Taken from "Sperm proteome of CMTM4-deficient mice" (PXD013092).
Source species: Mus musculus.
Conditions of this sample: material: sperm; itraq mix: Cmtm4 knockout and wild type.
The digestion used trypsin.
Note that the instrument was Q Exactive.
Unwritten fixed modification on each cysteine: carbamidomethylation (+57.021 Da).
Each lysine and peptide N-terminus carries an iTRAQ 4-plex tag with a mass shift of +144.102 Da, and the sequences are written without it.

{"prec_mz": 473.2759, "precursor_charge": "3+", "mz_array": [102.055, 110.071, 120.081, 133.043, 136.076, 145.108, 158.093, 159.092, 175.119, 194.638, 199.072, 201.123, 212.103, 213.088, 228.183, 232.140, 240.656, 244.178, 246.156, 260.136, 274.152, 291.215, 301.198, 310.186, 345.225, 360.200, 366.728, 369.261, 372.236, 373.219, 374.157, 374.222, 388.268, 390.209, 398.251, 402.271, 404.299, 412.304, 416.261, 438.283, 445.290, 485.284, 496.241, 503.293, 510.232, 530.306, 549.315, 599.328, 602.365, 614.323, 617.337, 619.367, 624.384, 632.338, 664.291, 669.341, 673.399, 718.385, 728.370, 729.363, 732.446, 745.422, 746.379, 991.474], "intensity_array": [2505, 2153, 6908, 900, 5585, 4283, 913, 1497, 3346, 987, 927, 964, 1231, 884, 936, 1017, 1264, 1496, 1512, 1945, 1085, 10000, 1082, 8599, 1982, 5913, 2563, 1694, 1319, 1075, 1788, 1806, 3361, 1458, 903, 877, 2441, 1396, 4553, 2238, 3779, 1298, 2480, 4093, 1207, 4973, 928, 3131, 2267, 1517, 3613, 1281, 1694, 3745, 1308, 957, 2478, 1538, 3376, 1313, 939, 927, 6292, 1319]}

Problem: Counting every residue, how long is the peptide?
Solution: A total of 12 residues.

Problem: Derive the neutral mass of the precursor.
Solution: First m/z − 1.00728, then × 3: 1416.806 Da.

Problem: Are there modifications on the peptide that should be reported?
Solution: No reportable modification.

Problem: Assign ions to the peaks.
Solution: 175.119: y1+ +R; 390.209: y3+ +QS; 602.365: y5+ +VL; 673.399: y6+ +A; 416.261: b3+ +AVT; 503.293: b4+ +S; 632.338: b5+ +E; 745.422: b6+ +I; 158.093: y1-NH3+; 398.251: b3-H2O+; 485.284: b4-H2O+; 614.323: b5-H2O+; 388.268: a3+; 102.055: Imm-E; 145.108: intact tag

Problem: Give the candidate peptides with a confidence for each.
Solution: AVTSEIAVLQSR, secure, 98%